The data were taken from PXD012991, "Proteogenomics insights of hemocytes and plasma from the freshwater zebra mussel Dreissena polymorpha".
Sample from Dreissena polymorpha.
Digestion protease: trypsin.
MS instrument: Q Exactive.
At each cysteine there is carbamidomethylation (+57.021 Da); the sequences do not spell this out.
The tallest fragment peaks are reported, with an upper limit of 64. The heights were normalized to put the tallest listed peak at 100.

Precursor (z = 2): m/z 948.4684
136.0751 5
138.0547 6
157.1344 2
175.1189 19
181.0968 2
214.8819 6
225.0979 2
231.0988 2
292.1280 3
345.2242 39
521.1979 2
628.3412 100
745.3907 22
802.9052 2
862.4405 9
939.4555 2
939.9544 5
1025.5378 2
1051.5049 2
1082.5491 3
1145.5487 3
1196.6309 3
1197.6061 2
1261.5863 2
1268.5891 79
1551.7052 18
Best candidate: YQDNYIVRTDPADVAR
Estimated probability: 90%
Theoretical neutral mass: 1894.9173 Da; Cleavages seen: 6 of 15; Protein match: phosphoenolpyruvate carboxykinase (GTP) (DPMN_174514, A0A9D4E6I1); Order not fixed by the main ion series: Y1-Q2, Y5-D10, P11-D13, V14-A15
Peak annotations:
y1+: 175.1189
y3+: 345.2242
y6+: 628.3412
y13++: 745.3907
y14++: 802.9052
b2+: 292.1280
b4+: 521.1979
b10+: 1268.5891
b13+: 1551.7052
y10-NH3+: 1082.5491
parent-H2O++: 939.4555
parent-NH3++: 939.9544
imm Y: 136.0751